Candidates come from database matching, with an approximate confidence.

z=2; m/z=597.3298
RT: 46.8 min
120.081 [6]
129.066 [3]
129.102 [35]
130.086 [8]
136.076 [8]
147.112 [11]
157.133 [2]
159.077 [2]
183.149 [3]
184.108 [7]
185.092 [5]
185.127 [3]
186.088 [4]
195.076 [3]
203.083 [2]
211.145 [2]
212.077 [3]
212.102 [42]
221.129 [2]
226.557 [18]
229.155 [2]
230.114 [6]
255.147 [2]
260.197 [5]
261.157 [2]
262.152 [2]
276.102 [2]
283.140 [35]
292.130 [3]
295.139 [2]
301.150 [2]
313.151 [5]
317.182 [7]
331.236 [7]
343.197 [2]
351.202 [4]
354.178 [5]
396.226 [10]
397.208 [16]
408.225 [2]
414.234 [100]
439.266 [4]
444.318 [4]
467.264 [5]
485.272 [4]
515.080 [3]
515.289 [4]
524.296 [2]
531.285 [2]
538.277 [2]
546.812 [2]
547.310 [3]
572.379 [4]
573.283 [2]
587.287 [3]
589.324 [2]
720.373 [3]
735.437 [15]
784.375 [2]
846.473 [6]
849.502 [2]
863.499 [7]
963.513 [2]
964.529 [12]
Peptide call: AGTTQYQLALK (confidence 0.99)
Mods: none; Elemental formula: C53H88N14O17; Theoretical neutral mass: 1192.6452 Da; Bond coverage: 9 of 10; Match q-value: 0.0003; Protein match: Protein translocase subunit SecD (secD, A0ABX5QSF9); Residues: 228-238; Stretches of unproven order: A1-G2
Fragment annotation: y1 at 147.112; y2 at 260.197; y3 at 331.236; y4 at 444.318; y5 at 572.379; y6 at 735.437; y7 at 863.499; y8 at 964.529; b2 at 129.066; b3 at 230.114; y1-H2O at 129.102; y1-NH3 at 130.086; y7-NH3 at 846.473; y9-H2O++ at 524.296; b3-H2O at 212.102; b4-H2O at 313.151; immonium Y at 136.076

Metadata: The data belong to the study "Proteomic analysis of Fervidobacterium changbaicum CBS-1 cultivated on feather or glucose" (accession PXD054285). The sample material stems from Fervidobacterium changbaicum. Comparative shotgun proteomics of the thermophilic bacterium Fervidobacterium changbaicum CBS-1 grown anaerobically on chicken feather or glucose as sole carbon source. Cellular proteome and exoproteome were analysed to find enzymes involved in feather keratin degradation. Sample details: strain: CBS-1; genome: CP026721. The proteins had been digested by trypsin. The mass spectrometer was Orbitrap Exploris 480.